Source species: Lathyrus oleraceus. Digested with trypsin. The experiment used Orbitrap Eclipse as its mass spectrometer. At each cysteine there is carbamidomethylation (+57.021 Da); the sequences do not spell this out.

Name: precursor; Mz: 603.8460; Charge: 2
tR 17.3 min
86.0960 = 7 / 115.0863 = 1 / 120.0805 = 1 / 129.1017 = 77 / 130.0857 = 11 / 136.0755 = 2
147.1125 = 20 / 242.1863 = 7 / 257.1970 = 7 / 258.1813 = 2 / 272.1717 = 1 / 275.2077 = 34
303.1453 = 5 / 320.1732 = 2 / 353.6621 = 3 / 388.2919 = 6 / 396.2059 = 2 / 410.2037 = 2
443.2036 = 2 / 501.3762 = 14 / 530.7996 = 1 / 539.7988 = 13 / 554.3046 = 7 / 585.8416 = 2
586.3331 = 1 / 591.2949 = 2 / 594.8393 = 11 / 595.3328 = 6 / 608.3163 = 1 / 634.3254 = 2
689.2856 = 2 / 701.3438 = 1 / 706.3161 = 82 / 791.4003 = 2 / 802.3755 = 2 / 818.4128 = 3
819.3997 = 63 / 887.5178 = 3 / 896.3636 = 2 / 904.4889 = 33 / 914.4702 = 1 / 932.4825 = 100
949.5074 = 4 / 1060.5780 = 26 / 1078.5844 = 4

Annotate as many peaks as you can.
147.11 = y1, 275.21 = y2, 388.29 = y3, 501.38 = y4, 887.52 = y8, 320.17 = b2, 591.29 = b5, 706.32 = b6, 353.66 = b6 2+, 819.40 = b7, 410.20 = b7 2+, 932.48 = b8, 1060.58 = b9, 129.10 = y1-H2O, 130.09 = y1-NH3, 257.20 = y2-H2O, 258.18 = y2-NH3, 303.15 = b2-NH3, 689.29 = b6-NH3, 802.38 = b7-NH3, 914.47 = b8-H2O, 791.40 = a7, 904.49 = a8, 594.84 = prec-H2O 2+, 595.33 = prec-NH3 2+, 242.19 = int. IK, 86.10 = Imm-L/I, 136.08 = Imm-Y

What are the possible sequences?
YREAADIIKK (prob. 0.99)

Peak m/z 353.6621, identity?
Peak m/z 353.6621 -> b6 2+: the first 6 residues (YREAAD), charge 2+.

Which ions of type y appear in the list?
y1, y2, y3, y4 and y8.